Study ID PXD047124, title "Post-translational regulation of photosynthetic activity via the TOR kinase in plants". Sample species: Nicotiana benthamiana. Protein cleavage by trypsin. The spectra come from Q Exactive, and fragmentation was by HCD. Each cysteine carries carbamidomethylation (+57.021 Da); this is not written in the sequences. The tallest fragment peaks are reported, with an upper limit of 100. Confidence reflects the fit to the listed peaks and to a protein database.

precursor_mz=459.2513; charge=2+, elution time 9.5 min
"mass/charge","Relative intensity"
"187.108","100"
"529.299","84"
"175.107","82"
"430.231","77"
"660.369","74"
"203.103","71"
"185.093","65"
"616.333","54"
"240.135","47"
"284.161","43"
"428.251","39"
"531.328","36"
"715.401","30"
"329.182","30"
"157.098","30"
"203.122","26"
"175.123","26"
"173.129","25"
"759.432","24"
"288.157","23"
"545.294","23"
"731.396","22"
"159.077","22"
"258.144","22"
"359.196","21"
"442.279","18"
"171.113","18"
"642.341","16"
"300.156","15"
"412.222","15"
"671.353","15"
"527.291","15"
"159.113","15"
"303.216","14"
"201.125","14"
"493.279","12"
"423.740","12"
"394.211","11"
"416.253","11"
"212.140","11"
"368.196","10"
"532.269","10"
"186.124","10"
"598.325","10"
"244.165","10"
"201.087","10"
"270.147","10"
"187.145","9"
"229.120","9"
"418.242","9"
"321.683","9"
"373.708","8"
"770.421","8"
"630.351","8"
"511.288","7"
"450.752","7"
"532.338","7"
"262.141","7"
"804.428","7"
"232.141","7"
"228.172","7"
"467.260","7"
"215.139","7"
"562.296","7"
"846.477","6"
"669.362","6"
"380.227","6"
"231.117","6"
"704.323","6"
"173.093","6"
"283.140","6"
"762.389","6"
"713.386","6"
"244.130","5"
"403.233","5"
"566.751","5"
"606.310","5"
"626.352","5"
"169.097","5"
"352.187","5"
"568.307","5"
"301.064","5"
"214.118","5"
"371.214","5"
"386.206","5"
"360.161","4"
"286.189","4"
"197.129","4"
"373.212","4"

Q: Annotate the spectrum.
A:
187.108  y2
288.157  y3
416.253  y4
545.294  y5
616.333  y6
715.401  y7
203.103  b2
373.212  b4
630.351  b6
731.396  b7
169.097  y2-H2O
270.147  y3-H2O
527.291  y5-H2O
598.325  y6-H2O
300.156  y6-NH3++
185.093  b2-H2O
284.161  b3-H2O
713.386  b7-H2O
175.107  a2
329.182  internal AEK
359.196  internal EKT
428.251  internal VAEK
430.231  internal AEKT

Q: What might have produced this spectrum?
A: TTVAEKTPA
How sure: secure, 99%

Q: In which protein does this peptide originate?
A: Histone H2B (LOC107831907, A0A1S4DP59, Nicotiana tabacum), residues 20 to 28.

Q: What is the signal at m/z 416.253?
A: m/z 416.253 is labelled y4, which refers to the last 4 residues (KTPA), charge 1+.